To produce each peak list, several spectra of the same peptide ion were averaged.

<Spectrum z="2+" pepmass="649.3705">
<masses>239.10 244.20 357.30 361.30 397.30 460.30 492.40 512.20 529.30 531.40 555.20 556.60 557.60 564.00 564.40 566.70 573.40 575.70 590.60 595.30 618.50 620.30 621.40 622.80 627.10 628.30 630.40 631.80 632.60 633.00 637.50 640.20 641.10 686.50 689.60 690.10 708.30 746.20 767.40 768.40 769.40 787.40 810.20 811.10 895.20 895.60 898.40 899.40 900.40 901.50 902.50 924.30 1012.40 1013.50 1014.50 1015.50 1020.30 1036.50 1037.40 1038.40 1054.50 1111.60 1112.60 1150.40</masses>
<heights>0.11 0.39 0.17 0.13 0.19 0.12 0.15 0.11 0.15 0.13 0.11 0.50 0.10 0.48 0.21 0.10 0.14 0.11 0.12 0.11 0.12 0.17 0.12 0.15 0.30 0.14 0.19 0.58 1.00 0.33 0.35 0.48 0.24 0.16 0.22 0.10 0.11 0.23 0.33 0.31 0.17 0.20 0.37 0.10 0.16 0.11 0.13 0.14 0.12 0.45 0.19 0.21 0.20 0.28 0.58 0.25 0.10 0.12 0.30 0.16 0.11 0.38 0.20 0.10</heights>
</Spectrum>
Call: WPLNTLLCLPK
Match confidence: high, 99%
Other possibilities: nothing close
Modified residues: none
Explained intensity: 34%
Backbone bonds with an ion: 9 of 10
Residues whose order the peaks leave open: P10-K11
Ion assignments: 1014.50 -> y9 | 556.60 -> y10++ | 640.20 -> p-H2O++ | 901.50 -> y8 | 244.20 -> y2 | 1111.60 -> y10 | 1015.50 -> y9 M+1 | 1112.60 -> y10 M+1 | 787.40 -> y7 | 902.50 -> y8 M+1 | 397.30 -> b3 | 357.30 -> y3 | 686.50 -> y6 | 573.40 -> y5 | 460.30 -> y4 | 1036.50 -> b9-H2O | 708.30 -> b6-NH3 | 1054.50 -> b9 | 595.30 -> b5-NH3

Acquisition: Sample organism: Gallus gallus. Frag. method: CID. Fragments were measured at unit resolution, so match them within 0.5 m/z.